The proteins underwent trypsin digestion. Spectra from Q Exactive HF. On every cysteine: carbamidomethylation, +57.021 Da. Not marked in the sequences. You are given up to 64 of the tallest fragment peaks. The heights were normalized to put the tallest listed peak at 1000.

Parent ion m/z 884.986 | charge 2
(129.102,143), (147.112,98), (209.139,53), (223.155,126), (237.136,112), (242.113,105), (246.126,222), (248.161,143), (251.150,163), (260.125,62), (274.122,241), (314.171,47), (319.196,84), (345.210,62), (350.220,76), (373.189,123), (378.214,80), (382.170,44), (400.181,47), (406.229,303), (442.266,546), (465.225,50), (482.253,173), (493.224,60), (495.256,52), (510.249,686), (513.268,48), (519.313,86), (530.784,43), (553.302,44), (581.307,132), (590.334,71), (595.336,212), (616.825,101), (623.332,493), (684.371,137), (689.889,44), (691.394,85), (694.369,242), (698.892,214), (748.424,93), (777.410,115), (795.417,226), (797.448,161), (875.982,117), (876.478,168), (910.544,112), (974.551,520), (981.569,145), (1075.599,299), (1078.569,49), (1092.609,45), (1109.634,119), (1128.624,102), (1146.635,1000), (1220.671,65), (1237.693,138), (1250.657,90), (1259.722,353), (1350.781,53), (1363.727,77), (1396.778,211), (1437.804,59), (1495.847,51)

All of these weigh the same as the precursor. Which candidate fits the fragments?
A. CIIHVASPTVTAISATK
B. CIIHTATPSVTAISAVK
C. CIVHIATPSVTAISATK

CIVHIATPSVTAISATK, labeled C. How many b and y ions match? 16 for A, 4 for B and 23 for C.

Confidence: high
Ion assignments:
1146.635: y12
510.249: b4
974.551: y10
623.332: b5
1259.722: y13
406.229: y4
1075.599: y11
694.369: b6
274.122: b2
795.417: b7
246.126: a2
698.892: y14++
595.336: a5
1396.778: y14
482.253: a4
876.478: prec-NH3++
251.150: internal HI
248.161: y2
129.102: y1-H2O
581.307: b11-H2O++
223.155: internal HI-CO
373.189: b3
875.982: prec-H2O++
777.410: b7-H2O
237.136: internal VH
1128.624: y12-H2O
616.825: b12-H2O++
147.112: y1
748.424: y15++
1250.657: b12
519.313: y5
691.394: y7
319.196: y3
1363.727: b13
350.220: internal IVH
209.139: internal VH-CO
1495.847: y15
1078.569: b10
689.889: y14-H2O++
530.784: b10-H2O++
Probably mixed in: STAASLQQALINQPPTK (2+, m/z 884.48): b3 260.125, y4 442.266, y6 684.371, y7 797.448, y9 981.569, y10 1109.634, y11 1237.693, y12 1350.781, y13 1437.804